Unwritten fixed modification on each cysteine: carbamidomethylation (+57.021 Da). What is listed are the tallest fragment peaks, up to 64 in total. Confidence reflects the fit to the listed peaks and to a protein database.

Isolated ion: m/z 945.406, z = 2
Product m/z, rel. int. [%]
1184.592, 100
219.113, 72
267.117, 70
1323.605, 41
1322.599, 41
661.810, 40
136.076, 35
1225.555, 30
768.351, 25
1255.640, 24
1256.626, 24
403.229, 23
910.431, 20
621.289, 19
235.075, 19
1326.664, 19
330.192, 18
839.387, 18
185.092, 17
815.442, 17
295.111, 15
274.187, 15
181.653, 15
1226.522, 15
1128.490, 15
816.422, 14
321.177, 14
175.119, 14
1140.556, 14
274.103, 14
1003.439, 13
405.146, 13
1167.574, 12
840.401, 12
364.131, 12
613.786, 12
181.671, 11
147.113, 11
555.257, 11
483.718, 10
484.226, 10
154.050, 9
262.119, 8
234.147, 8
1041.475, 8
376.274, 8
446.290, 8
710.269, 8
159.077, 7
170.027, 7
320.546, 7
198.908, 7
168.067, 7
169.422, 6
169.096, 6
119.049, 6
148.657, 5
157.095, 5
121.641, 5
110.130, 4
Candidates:
  YMSADPPSMAAFNADSSK: 99%
Formula: C80H120N20O29S2 | Cleavages seen: 12 of 17 | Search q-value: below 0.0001 | Protein match: Uncharacterized protein Rv2576c (Rv2576c, P9WL83) | Neutral mass: 1888.797 Da | Residues the ladder does not order: Y1-M2, S3-D5, N13-D15
Ion assignments:
136.076: Y immonium
147.113: y1+
234.147: y2+
267.117: a2+
274.103: int(SAD)
295.111: b2+
321.177: y3+
364.131: b3-H2O+
405.146: int(MSAD)
484.226: int(PPSMA)
555.257: int(PPSMAA)
621.289: y6+
661.810: y13++
768.351: y7+
839.387: y8+
910.431: y9+
1041.475: y10+
1128.490: y11+
1225.555: y12+
1322.599: y13+
1323.605: y13+ iso1

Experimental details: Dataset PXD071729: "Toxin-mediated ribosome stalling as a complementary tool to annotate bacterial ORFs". The sample was sourced from Mycobacterium tuberculosis H37Rv. Proteolysis was carried out with trypsin. MS instrument: Orbitrap Eclipse.